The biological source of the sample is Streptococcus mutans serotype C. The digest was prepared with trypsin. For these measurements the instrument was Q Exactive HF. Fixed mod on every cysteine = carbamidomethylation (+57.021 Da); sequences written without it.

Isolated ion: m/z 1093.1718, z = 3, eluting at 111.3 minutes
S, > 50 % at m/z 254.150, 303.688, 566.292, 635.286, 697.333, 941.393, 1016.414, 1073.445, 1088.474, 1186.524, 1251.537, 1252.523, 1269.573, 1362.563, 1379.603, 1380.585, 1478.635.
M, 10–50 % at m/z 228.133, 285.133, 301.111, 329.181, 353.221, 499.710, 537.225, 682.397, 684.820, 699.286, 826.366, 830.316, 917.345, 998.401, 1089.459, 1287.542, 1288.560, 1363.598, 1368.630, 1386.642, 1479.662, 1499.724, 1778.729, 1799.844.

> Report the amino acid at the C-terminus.
K, lysine.

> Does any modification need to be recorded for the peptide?
Negative.

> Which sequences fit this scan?
HFNNGEMSVGLTVIDGQVQYFDEMGYQAK
Assignment confidence: very strong

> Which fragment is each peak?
{"566.292": "y_5", "697.333": "y_6", "826.366": "y_7", "941.393": "y_8", "1088.474": "y_9", "1251.537": "y_10", "1379.603": "y_11", "1478.635": "y_12", "285.133": "b_2", "699.286": "b_6", "830.316": "b_7", "917.345": "b_8", "1016.414": "b_9", "1073.445": "b_10", "537.225": "b_10^2", "1186.524": "b_11", "1386.642": "b_13", "1499.724": "b_14", "1799.844": "b_17", "329.181": "y_3-NH3", "1362.563": "y_11-NH3", "998.401": "b_9-H2O", "499.710": "b_9-H2O^2", "1269.573": "b_12-H2O", "635.286": "b_12-H2O^2", "1368.630": "b_13-H2O", "684.820": "b_13-H2O^2", "228.133": "internal-QV", "301.111": "internal-NGE"}

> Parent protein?
Glucosyltransferase-I (gtfB, P08987), residues 1163 to 1191.

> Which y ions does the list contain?
y5, y6, y7, y8, y9, y10, y11 and y12.

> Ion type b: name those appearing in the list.
b2, b6, b7, b8, b9, b10, b11, b13, b14 and b17.